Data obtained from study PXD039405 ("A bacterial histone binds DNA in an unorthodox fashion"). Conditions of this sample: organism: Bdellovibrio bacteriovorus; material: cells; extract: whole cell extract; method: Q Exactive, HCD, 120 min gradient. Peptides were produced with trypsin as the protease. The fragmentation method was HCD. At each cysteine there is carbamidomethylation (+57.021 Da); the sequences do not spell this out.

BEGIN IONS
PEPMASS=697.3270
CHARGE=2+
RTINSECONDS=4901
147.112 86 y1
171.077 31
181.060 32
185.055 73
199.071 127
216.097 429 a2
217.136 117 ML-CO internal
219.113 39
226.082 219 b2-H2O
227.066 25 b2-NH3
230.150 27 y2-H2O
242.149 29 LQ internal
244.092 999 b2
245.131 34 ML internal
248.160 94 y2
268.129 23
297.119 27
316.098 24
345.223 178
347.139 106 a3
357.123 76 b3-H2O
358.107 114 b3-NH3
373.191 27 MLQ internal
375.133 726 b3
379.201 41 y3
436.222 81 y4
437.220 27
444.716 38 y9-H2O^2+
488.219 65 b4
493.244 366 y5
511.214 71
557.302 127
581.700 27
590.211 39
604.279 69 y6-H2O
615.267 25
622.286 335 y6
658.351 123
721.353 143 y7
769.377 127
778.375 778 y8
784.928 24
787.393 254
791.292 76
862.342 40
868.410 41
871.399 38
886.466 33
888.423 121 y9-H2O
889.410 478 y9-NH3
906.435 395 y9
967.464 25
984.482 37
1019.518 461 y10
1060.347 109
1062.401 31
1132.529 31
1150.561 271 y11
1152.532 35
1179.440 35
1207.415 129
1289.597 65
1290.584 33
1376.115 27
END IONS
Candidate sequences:
- NEMLQGVEGGMTK - 99%
Modifications: none
Chemical formula: C56H96N16O21S2
Share of listed intensity explained: 76%
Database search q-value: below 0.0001
Neutral mass: 1392.639 Da
Order taken from the database: N1-E2